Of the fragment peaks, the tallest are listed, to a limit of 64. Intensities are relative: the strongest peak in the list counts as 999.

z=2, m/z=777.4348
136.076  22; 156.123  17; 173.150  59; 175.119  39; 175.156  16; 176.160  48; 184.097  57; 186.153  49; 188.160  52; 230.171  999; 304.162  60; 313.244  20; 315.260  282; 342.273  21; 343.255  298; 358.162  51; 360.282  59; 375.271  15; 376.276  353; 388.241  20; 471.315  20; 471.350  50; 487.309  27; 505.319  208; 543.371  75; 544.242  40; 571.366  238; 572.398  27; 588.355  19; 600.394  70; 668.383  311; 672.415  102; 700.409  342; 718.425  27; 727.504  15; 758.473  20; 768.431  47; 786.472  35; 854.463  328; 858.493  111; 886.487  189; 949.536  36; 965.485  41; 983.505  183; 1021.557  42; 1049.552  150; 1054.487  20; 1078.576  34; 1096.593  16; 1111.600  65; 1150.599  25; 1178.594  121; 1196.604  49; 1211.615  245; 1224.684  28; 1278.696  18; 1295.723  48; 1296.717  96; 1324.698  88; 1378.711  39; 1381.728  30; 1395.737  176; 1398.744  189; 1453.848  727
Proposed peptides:
  (tmt)-LDLEWYEK(tmt) - confident
Chemical formula: C68[13C]8H114N12[15N]2O20
Intensity explained: 66%
Bonds covered: 7 of 7
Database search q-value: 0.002
Taxon: Canis lupus
Precursor neutral mass: 1552.855 Da
Cleavage: one end was not made by the enzyme
Ion assignments: 230.171: whole tag; 376.276: y_1; 700.409: b_4; 854.463: y_4; 668.383: y_3; 343.255: b_1; 315.260: a_1; 1211.615: y_7; 571.366: b_3; 505.319: y_2; 886.487: b_5; 983.505: y_5; 1049.552: b_6; 1178.594: b_7; 858.493: a_5; 672.415: a_4; 543.371: a_3; 358.162: DLE internal; 768.431: p-H2O^2; 1021.557: a_6; 544.242: DLEW internal; 1078.576: y_6-H2O; 487.309: y_2-H2O; 1150.599: a_7; 136.076: imm. Y; 1096.593: y_6

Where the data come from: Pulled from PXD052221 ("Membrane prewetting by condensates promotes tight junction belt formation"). The sample is from Canis lupus familiaris. Recorded for this sample: strain: MDCK-II. The peptides come from proteins digested with trypsin. Acquisition was done on Orbitrap Fusion Lumos.